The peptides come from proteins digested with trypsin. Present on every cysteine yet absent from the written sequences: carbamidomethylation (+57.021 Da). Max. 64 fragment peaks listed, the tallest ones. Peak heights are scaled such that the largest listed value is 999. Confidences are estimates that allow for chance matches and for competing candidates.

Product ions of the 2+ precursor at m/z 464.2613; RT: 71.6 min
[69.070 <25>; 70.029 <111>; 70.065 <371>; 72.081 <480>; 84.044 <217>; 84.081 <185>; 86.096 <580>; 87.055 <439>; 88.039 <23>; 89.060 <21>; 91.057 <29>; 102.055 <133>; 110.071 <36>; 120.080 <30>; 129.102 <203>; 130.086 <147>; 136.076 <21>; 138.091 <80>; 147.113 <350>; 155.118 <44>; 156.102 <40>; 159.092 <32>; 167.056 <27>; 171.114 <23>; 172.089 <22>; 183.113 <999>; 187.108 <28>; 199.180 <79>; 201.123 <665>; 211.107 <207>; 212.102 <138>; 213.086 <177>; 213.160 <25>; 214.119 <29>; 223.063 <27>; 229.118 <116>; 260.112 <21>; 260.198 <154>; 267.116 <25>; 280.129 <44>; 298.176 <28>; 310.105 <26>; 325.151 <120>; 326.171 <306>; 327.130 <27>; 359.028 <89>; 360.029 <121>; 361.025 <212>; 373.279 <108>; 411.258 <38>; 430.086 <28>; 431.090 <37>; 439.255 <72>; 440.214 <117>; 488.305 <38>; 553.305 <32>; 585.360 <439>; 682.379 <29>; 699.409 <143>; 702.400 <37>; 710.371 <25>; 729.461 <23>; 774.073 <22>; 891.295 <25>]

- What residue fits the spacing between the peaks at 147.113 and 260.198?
  Observed 113.085, residue mass 113.084, matched to leucine or isoleucine (L/I).

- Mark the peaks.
  immonium P = 70.07 | immonium V = 72.08 | immonium E-H2O = 84.04 | immonium K-NH3 = 84.08 | immonium L/I = 86.10 | immonium N = 87.06 | immonium D = 88.04 | a1 = 102.06 | y1-H2O = 129.10 | y1-NH3 = 130.09 | y1 = 147.11 | a2 = 201.12 | b2-H2O = 211.11 | NP internal = 212.10 | PD internal = 213.09 | VN internal = 214.12 | b2 = 229.12 | y2 = 260.20 | b3-H2O = 325.15 | PDI internal = 326.17 | NPD internal = 327.13 | y3 = 373.28 | PDII internal = 439.26 | b4 = 440.21 | y4 = 488.31 | y5 = 585.36 | y6-NH3 = 682.38 | y6 = 699.41

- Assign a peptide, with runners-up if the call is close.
  EVNPDIIK (99%)

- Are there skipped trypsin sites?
  No missed cleavages.